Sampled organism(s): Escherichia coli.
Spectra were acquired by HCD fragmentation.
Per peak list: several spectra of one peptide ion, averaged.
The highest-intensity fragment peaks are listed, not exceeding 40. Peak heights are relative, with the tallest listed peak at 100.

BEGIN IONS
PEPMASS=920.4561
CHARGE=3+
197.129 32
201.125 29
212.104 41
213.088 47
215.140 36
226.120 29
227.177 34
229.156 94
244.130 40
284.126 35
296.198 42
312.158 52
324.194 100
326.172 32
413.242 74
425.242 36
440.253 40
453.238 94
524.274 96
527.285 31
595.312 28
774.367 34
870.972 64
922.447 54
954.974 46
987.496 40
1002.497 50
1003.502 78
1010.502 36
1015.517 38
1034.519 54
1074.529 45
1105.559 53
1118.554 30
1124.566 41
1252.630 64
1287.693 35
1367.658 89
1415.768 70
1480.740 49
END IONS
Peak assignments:
197.13,a2
226.12,ATA-H2O internal
244.13,ATA internal
296.20,a3
324.19,b3
413.24,LVEA internal
425.24,a4
453.24,b4
524.27,b5
595.31,b6
774.37,y6
954.97,y18(2+)
1010.50,y19-NH3(2+)
1034.52,y8
1074.53,y20-NH3(2+)
1105.56,y9
1118.55,y21(2+)
1252.63,y10
1367.66,y11
1480.74,y12
Best candidate: Q(-17.03)LVEAAQQAGGATAIDFAIFQNHGYR
Posterior probability: 0.90
Lower-ranked matches: none found
Modified residues: cyclisation to pyroglutamate on Q1
Calculated mass: 2758.3463 Da
Intensity explained: 53%
Order not shown by the fragments: Q1-V3, A9-A14, I19-F20, Q21-R26